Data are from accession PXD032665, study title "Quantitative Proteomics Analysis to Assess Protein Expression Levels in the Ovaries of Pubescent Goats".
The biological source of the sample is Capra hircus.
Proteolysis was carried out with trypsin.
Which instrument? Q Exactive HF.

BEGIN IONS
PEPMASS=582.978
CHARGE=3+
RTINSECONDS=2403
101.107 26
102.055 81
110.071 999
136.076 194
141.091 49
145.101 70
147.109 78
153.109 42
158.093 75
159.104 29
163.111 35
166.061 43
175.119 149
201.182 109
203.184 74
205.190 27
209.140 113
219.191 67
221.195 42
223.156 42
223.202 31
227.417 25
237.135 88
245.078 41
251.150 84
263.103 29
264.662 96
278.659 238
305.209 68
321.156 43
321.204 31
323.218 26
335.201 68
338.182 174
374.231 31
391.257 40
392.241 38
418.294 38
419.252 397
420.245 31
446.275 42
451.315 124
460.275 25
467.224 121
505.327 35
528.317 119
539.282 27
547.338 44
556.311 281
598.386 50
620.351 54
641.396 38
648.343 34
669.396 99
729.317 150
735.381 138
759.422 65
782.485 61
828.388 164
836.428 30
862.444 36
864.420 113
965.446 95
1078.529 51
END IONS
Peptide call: (+304.21)-NHLLHVFDEYR (99%)
Formula: C73[13C]7H119N22[15N]O21 | Calculated mass: 1745.9156 Da | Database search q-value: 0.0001 | Neutral mass: 1745.912 Da | Stretches of unproven order: F7-D8
Fragment annotation:
175.119 → y(1)
338.182 → y(2)
467.224 → y(3)
729.317 → y(5)
828.388 → y(6)
965.446 → y(7)
1078.529 → y(8)
419.252 → b(1)
556.311 → b(2)
278.659 → b(2)++
669.396 → b(3)
335.201 → b(3)++
782.485 → b(4)
460.275 → b(5)++
158.093 → y(1)-NH3
321.156 → y(2)-NH3
539.282 → b(2)-NH3
391.257 → a(1)
528.317 → a(2)
641.396 → a(3)
209.140 → internal HV-CO
223.156 → internal HL-CO
237.135 → internal HV
245.078 → internal DE
251.150 → internal HL
263.103 → internal FD
102.055 → Imm-E
110.071 → Imm-H
136.076 → Imm-Y